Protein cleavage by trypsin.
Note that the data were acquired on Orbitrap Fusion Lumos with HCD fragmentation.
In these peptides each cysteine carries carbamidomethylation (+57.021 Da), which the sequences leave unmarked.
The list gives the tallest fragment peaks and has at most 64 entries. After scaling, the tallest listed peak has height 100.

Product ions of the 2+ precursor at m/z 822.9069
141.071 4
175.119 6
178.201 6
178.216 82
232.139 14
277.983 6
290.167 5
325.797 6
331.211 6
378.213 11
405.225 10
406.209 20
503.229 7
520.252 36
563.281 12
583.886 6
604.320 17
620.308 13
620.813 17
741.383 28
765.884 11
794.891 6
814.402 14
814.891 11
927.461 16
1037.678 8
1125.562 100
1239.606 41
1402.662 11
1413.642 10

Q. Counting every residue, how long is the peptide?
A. Its length is 12 residues.

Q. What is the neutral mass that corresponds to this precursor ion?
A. 1643.799 Da, calculated as (m/z − 1.00728) × 2.

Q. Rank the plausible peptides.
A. K[+114.0429]YNPTWHCIVGR
Reliability: 0.99

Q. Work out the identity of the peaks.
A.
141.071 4 ?
175.119 6 y1+
178.201 6 ?
178.216 82 ?
232.139 14 y2+
277.983 6 ?
290.167 5 ?
325.797 6 ?
331.211 6 y3+
378.213 11 a2+
405.225 10 ?
406.209 20 b2+
503.229 7 b3-NH3+
520.252 36 b3+
563.281 12 y9++
583.886 6 ?
604.320 17 y5+
620.308 13 y10++
620.813 17 y10++ M+1
741.383 28 y6+
765.884 11 ?
794.891 6 ?
814.402 14 precursor-NH3++
814.891 11 ?
927.461 16 y7+
1037.678 8 ?
1125.562 100 y9+
1239.606 41 y10+
1402.662 11 y11+
1413.642 10 ?

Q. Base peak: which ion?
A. That peak, m/z 1125.562, is y9+: the last 9 residues (PTWHCIVGR), charge 1+.

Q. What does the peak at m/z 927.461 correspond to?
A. The signal at m/z 927.461 is annotated y7+: the last 7 residues (WHCIVGR), charge 1+.

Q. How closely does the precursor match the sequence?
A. Compared with the calculated m/z (822.9068), the error amounts to +0.1 ppm.